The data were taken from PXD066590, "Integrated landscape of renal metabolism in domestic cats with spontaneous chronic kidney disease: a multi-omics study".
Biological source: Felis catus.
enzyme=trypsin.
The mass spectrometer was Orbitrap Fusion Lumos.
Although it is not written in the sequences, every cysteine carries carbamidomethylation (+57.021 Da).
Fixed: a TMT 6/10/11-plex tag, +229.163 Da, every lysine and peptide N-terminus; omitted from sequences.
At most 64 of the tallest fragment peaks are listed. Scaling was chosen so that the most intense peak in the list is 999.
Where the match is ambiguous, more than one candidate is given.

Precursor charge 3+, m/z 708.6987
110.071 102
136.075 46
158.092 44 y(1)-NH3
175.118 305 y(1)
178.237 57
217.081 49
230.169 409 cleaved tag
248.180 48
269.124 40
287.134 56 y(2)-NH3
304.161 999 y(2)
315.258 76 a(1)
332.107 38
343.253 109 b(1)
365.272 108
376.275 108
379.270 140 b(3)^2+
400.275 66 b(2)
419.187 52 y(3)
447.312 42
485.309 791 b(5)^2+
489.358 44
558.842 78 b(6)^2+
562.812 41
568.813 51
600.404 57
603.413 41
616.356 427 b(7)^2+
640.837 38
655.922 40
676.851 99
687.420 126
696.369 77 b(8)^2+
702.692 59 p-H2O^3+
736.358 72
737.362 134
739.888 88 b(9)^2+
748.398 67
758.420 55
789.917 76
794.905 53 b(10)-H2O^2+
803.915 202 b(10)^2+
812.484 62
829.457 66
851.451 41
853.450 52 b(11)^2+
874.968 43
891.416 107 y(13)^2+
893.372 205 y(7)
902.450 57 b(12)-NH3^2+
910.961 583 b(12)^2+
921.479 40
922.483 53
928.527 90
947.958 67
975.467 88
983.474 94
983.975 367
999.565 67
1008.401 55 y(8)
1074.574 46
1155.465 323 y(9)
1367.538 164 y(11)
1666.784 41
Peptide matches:
1) LGKPDFDCSQVDER (high, 99%)
Elemental formula: C85[13C]8H148N22[15N]2O30S
Matched intensity: 67%
Cleavages seen: 12 of 13
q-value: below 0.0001
Observed mass: 2123.074 Da